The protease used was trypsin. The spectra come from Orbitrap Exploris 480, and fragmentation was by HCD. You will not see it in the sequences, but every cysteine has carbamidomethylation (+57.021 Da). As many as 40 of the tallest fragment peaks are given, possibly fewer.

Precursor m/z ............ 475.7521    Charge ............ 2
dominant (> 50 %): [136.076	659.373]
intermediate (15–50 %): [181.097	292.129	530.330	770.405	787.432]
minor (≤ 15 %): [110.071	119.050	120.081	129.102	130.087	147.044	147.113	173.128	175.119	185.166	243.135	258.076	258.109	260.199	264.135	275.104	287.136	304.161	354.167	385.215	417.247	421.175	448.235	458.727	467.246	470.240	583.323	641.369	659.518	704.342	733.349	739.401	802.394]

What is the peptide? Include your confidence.
YQELLER
Certainty: almost certain

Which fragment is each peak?
136.076 Imm-Y | 659.373 y5 | 770.405 y6-NH3 | 530.330 y4 | 787.432 y6 | 292.129 b2 | 175.119 y1 | 385.215 y6-H2O 2+ | 417.247 y3 | 275.104 b2-NH3 | 304.161 y2 | 641.369 y5-H2O | 421.175 b3 | 258.109 QE internal | 243.135 EL internal | 264.135 a2 | 287.136 y2-NH3

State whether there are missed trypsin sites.
No.

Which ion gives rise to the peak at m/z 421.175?
The annotation at m/z 421.175 is b3, which stands for the first 3 residues (YQE), charge 1+.

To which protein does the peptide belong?
Polyadenylate-binding protein-interacting protein 1 (Paip1, Q8VE62), residues 344 to 350.